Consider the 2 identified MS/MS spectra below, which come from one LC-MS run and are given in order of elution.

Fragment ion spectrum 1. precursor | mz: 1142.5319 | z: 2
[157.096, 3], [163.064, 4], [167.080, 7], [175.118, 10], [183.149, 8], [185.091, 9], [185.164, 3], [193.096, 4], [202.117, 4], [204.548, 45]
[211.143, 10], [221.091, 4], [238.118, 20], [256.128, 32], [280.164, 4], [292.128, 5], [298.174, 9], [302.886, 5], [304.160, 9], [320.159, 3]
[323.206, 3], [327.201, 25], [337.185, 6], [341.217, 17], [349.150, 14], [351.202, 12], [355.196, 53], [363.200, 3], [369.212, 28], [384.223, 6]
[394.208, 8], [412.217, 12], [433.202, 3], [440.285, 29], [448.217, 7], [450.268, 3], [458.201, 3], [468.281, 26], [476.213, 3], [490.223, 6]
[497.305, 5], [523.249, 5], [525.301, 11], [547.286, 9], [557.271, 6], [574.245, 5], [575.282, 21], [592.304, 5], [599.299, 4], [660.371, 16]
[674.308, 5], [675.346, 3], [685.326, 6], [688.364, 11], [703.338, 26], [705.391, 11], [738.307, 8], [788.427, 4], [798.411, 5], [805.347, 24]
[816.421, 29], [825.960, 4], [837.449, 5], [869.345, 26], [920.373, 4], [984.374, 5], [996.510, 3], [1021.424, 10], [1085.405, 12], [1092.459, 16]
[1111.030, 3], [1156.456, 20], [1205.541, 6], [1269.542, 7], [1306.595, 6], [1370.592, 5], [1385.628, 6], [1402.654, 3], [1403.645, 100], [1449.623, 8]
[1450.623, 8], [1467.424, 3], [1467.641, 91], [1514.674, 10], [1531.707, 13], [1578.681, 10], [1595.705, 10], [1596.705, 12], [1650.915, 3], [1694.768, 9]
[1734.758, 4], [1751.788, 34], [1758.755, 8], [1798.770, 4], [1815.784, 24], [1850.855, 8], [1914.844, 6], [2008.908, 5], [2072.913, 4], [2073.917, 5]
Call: IPSAVGYQPTLATDMGTM[Oxidation]Q[Deamidated]ER with an M+1 precursor [highly likely]
Fragment annotation:
175.118: y1
183.149: a2
211.143: b2
238.118: int(PSA-18)
256.128: int(PSA)
280.164: b3-18
298.174: b3
304.160: y2
320.159: int(VGY)
341.217: a4
349.150: int(GYQ)
351.202: b4-18
355.196: int(PSAV)
369.212: b4
412.217: int(PSAVG)
433.202: y3
440.285: a5
448.217: int(VGYQ)
450.268: b5-18
468.281: b5
497.305: a6
525.301: b6
575.282: int(PSAVGY)
599.299: int(PTLATD)
660.371: a7
674.308: y6-64
688.364: b7
738.307: y6
788.427: a8
798.411: b8-18
805.347: y7-64
816.421: b8
869.345: y7
920.373: y8-64
984.374: y8
996.510: b10-18
1021.424: y9-64
1092.459: y10-64
1156.456: y10
1205.541: y11-64
1269.542: y11
1306.595: y12-64
1370.592: y12
1403.645: y13-64
1449.623: y13-18
1450.623: y13-17
1467.641: y13
1531.707: y14-64
1578.681: y14-17
1595.705: y14
1596.705: y14 13C
1694.768: y15-64
1751.788: y16-64
1758.755: y15
1798.770: y16-17
1815.784: y16
1850.855: b18
1914.844: y17
2008.908: y19-64
2072.913: y19
2073.917: y19 13C

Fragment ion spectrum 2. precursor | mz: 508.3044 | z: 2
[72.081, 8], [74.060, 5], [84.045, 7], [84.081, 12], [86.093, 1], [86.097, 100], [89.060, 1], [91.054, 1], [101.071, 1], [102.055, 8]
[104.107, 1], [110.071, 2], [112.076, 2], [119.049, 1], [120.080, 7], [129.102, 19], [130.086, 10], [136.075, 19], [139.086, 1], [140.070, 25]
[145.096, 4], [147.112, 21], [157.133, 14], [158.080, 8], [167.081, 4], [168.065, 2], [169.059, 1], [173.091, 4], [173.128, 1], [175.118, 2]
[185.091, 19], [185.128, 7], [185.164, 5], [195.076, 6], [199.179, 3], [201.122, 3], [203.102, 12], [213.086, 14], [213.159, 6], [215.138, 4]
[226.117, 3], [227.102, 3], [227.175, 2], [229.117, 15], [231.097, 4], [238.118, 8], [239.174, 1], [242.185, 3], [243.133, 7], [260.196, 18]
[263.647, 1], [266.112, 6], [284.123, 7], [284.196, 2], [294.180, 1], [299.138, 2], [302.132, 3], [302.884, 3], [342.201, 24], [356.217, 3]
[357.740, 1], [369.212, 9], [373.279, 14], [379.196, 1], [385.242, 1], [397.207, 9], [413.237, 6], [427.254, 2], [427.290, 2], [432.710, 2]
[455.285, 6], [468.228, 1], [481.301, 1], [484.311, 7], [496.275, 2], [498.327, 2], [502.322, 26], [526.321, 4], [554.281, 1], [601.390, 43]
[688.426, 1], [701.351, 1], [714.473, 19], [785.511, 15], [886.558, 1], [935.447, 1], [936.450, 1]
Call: Q[Deamidated]TALVELLK [almost certain]
Fragment annotation:
72.081: V immonium
74.060: T immonium
84.045: E-18 immonium
84.081: K-17 immonium
86.097: L/I immonium
102.055: a1
129.102: y1-18
130.086: y1-17
145.096: int(TA-28)
147.112: y1
157.133: int(AL-28)
173.091: int(TA)
185.128: int(AL)
185.164: int(LV-28)
199.179: int(LL-28)
201.122: int(VE-28)
203.102: a2
213.086: b2-18
213.159: int(LV)
215.138: int(EL-28)
227.175: int(LL)
229.117: int(VE)
231.097: b2
242.185: y2-18
243.133: int(EL)
260.196: y2
284.123: b3-18
284.196: int(ALV)
302.132: b3
342.201: int(LVE)
356.217: int(ELL)
357.740: y6(2+)
373.279: y3
385.242: int(TALV)
397.207: b4-18
413.237: int(ALVE)
455.285: int(LVEL)
484.311: y4-18
496.275: b5-18
502.322: y4
601.390: y5
714.473: y6
785.511: y7
886.558: y8

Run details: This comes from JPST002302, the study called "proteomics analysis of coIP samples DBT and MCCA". The sample originates from Mus musculus. Experimental condition: treatment: anti-DBT antibody pull-down. The proteins had been digested by trypsin. Fragmentation by HCD; spectra measured on Q Exactive.